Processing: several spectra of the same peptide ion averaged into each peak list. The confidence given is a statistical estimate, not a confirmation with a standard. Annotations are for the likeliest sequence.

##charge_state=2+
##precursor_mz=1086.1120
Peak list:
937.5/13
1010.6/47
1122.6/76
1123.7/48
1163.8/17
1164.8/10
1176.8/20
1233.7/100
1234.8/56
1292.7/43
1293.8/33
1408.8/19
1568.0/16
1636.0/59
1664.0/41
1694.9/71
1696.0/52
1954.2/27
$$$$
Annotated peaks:
- 1122.6: b8
- 1123.7: b8 isotope
- 1233.7: y9
- 1234.8: y9 isotope
- 1292.7: b10
- 1293.8: b10 isotope
- 1664.0: b13
- 1694.9: y13
- 1696.0: y13 isotope
Peptide call: (+304.21)-GDQYAVALGLLEEGK(+304.21) (prob. 90%)
Modified residues: an iTRAQ 8-plex tag on the N-terminus and an iTRAQ 8-plex tag on K15 | Theoretical neutral mass: 2170.2095 Da | Matched intensity: 69% | From protein: 3'(2'),5'-bisphosphate nucleotidase 1 (SAL1, Q42546) | Organism: Arabidopsis thaliana

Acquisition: Sample species: Arabidopsis thaliana. The experiment used CID for fragmentation. Low-resolution MS/MS; allow 0.5 m/z on fragment masses.